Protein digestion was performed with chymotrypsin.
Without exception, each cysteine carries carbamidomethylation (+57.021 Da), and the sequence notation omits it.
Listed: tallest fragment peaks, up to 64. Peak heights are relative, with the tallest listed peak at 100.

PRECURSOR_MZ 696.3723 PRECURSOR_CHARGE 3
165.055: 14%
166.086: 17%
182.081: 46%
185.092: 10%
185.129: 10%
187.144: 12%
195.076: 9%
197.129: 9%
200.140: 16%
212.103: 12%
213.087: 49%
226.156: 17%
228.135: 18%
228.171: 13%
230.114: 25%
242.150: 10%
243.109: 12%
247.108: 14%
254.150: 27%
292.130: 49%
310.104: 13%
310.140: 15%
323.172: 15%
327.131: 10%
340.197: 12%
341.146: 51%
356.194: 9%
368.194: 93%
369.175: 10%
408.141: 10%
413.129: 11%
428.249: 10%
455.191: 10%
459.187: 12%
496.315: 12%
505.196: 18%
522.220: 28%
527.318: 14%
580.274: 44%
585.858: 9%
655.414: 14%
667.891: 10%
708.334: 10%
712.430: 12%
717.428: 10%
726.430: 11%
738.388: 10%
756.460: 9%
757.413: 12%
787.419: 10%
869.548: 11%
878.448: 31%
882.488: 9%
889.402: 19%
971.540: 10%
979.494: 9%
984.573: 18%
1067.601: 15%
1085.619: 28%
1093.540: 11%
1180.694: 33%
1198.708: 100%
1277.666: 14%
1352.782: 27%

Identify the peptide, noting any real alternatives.
VKALDKTLDTLPGVNPDQY (99%)

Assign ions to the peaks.
y1 (182.081) | y2 (310.140) | y4 (522.220) | y8 (889.402) | b2 (228.171) | b5 (527.318) | b6 (655.414) | b7 (756.460) | b8 (869.548) | b9 (984.573) | b10 (1085.619) | b11 (1198.708) | b13 (1352.782) | b14^2 (726.430) | y2-H2O (292.130) | y3-NH3 (408.141) | y4-NH3 (505.196) | b10-H2O (1067.601) | b11-H2O (1180.694) | b13-H2O^2 (667.891) | b14-H2O^2 (717.428) | PGV internal (254.150) | NPD internal (327.131) | PDQ internal (341.146) | PGVN internal (368.194) | KALD internal (428.249) | NPDQ internal (455.191) | PGVNPD internal (580.274)